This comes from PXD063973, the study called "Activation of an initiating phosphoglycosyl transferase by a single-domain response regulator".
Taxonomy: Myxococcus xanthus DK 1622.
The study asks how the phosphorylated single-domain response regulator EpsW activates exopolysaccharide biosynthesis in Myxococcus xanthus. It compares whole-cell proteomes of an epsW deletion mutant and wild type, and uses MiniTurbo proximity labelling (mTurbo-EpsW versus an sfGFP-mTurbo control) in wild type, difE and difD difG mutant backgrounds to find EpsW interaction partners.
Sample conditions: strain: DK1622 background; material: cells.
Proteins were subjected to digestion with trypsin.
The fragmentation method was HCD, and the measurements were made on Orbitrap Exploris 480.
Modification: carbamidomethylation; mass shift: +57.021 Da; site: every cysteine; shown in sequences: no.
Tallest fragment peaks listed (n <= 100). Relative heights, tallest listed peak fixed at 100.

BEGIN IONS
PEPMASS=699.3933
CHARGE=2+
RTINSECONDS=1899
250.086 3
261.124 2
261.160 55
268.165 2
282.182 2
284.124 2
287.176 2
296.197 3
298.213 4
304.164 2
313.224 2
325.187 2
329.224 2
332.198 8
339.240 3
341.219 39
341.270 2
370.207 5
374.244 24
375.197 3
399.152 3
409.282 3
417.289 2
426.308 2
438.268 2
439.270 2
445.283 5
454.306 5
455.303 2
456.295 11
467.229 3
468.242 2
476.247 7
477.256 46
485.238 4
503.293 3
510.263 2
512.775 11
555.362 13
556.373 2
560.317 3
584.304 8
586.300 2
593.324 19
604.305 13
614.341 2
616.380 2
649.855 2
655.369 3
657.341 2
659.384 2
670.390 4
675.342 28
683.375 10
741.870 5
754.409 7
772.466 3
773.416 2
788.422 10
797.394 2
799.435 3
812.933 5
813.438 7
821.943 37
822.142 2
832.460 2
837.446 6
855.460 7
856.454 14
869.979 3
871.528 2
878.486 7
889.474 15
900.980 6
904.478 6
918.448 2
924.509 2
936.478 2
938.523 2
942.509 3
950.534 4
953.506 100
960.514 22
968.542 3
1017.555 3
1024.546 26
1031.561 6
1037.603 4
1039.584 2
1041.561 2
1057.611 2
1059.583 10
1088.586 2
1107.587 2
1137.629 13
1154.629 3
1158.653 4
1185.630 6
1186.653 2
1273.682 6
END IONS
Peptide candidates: {"FLIAPGEDVPALR": "secure, 99%"}
Formula: C65H104N16O18; Calculated mass: 1396.7715 Da; Bond coverage: 8 of 12; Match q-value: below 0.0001; From protein: GNAT family N-acetyltransferase (MXAN_0316, Q1DFH7); Location: 119-131; Neutral mass: 1396.772 Da; Order taken from the database: F1-L2, P10-R13
Assignments: b2 = 261.160, internal-VPA = 268.165, internal-IAP = 282.182, internal-PGE = 284.124, internal-LIA = 298.213, b3 = 374.244, internal-PGED = 399.152, a4 = 417.289, y4-NH3 = 439.270, b4 = 445.283, y4 = 456.295, y9(2+) = 477.256, y10(2+) = 512.775, y5 = 555.362, y11-H2O(2+) = 560.317, y6 = 670.390, y7 = 799.435, y8 = 856.454, y9-NH3 = 936.478, y9 = 953.506, y10 = 1024.546, y11 = 1137.629